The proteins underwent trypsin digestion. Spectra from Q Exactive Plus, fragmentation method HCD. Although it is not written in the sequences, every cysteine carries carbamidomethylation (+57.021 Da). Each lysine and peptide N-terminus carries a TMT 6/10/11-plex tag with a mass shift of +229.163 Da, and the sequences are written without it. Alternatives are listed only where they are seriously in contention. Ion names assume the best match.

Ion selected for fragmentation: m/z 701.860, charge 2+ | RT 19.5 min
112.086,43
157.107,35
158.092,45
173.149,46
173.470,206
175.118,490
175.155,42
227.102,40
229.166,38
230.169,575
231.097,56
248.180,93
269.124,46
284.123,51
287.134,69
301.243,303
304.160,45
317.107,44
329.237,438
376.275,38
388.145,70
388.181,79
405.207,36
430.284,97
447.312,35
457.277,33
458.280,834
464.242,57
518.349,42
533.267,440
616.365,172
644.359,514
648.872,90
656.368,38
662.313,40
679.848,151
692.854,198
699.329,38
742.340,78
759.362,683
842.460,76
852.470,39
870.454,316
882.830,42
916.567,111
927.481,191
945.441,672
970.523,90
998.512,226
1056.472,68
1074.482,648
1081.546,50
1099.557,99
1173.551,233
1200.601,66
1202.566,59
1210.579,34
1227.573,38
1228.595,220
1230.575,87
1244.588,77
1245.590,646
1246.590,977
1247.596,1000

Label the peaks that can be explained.
y1: 175.118
y2: 304.160
y3: 405.207
y5: 533.267
y6: 662.313
y7: 759.362
y8: 945.441
y9: 1074.482
b1: 329.237
b2: 458.280
b3: 644.359
b5: 870.454
b6: 927.481
b7: 998.512
b8: 1099.557
b9: 1228.595
y1-H2O: 157.107
y1-NH3: 158.092
y2-NH3: 287.134
y3-NH3: 388.181
y7-NH3: 742.340
y9-H2O: 1056.472
b8-H2O: 1081.546
a1: 301.243
a2: 430.284
a3: 616.365
a5: 842.460
a7: 970.523
a9: 1200.601
p-H2O 2+: 692.854
int(PE): 227.102
int(TE): 231.097
int(PEG): 284.123
Imm-R-NH3: 112.086
tag ion: 230.169

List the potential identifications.
VEWPEGATER, probability 99%

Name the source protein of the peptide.
Uncharacterized protein (CTHT_0037870, G0S879, Chaetomium thermophilum), residues 403 to 412.

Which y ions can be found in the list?
y1, y2, y3, y5, y6, y7, y8 and y9.

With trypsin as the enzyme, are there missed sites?
Missed sites: 0.